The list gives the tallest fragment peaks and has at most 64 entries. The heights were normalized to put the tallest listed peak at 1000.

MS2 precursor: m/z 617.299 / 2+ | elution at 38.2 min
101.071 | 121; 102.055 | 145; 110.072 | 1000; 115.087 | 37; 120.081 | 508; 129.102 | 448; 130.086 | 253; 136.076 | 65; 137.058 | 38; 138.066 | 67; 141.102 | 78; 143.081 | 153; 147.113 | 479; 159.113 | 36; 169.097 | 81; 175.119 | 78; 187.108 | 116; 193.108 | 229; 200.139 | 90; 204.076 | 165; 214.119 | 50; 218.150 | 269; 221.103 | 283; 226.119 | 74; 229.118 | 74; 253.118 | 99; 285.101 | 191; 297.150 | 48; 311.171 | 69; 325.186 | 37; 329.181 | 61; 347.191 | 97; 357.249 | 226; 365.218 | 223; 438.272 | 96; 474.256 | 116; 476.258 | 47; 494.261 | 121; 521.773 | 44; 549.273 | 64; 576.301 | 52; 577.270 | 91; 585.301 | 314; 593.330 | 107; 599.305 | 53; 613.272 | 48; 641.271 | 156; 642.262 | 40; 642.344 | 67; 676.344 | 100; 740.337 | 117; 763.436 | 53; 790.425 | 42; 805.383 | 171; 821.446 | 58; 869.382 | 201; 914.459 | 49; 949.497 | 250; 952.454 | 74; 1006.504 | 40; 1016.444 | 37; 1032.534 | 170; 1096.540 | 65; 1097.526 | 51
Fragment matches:
y1: 147.11
y2: 218.15
y3: 365.22
y4: 494.26
y5: 593.33
y7: 763.44
y9: 949.50
y10: 1096.54
b2: 285.10
b6: 641.27
b7: 740.34
b8: 869.38
b9: 1016.44
y1-H2O: 129.10
y1-NH3: 130.09
y2-H2O: 200.14
y5-NH3: 576.30
y10-CH4SO: 1032.53
b2-CH4SO: 221.10
b6-CH4SO: 577.27
b7-CH4SO: 676.34
b8-CH4SO: 805.38
b9-CH4SO: 952.45
a6: 613.27
precursor-CH4SO^2: 585.30
int(VE): 229.12
immonium E: 102.06
immonium H: 110.07
immonium F: 120.08
Top candidate: HM[Oxidation]GEGIVEFAK
Confidence: confident, 99%
Modifications: oxidation on M2
Formula: C54H84N14O17S
Share of listed intensity explained: 69%
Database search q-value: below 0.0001
Observed mass: 1232.583 Da
Stretches of unproven order: G3-E4, G5-I6

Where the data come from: Sample species: Drosophila melanogaster. The sample was digested using trypsin. The instrument in this experiment was Q Exactive; ions were fragmented by HCD.